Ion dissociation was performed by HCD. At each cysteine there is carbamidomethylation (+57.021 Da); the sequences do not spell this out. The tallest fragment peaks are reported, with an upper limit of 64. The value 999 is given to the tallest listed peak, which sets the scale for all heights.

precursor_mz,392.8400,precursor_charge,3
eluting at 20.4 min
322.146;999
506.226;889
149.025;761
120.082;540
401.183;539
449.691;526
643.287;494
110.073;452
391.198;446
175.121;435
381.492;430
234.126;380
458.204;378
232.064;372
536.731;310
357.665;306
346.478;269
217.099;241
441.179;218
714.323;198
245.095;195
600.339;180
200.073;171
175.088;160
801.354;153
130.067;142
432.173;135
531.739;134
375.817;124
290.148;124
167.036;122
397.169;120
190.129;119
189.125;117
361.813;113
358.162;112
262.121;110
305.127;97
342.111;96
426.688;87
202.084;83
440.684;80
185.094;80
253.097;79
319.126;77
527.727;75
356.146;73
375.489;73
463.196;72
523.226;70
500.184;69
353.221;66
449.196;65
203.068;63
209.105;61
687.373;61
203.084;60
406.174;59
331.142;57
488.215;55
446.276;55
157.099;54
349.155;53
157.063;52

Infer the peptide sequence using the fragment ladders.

Precursor record: m/z 392.8400 | charge 3+ | neutral mass 1175.498 Da.

y ions: C-terminus first, starting mass water plus a proton (19.018):
y1 175.121: +156.103 = R
y2 290.148: +115.027 = D
y3 391.198: +101.050 = T
y4 506.226: +115.028 = D
y5 643.287: +137.061 = H
y6 714.323: +71.036 = A
y7 801.354: +87.031 = S
What remains between the final y ion and the whole peptide (MH+)? 375.15 = a gap, left open

Stepping through the b ions from the N-terminus, beginning from a proton (1.007):
b2 262.121: +261.114 = a mass that would fit F + N
b4 463.196: +201.075 = a mass that would fit N + S

From b 262.121, y 801.354 and the neutral mass: 114.04 = N

These singly charged ions give only part of the sequence: <gap 261.114>NSAHDTDR.

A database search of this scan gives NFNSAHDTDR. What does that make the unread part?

The gap of 261.114 is NF, calculated 261.111.
Its calculated mass is 1175.496 Da, and the precursor gives 1175.498.

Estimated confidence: high, 99%
Peak annotations: y5²⁺ 322.146; y4 506.226; F immonium 120.082; y7²⁺ 401.183; y8-NH3²⁺ 449.691; y5 643.287; H immonium 110.073; y3 391.198; y1 175.121; a2 234.126; y8²⁺ 458.204; y6²⁺ 357.665; y6 714.323; b2-NH3 245.095; y7 801.354; y9²⁺ 531.739; y2 290.148; b2 262.121; int. NS 202.084; int. HD 253.097; b4 463.196; y9-NH3²⁺ 523.226; y8-H2O²⁺ 449.196; int. AH 209.105; y4-H2O 488.215; y6-NH3²⁺ 349.155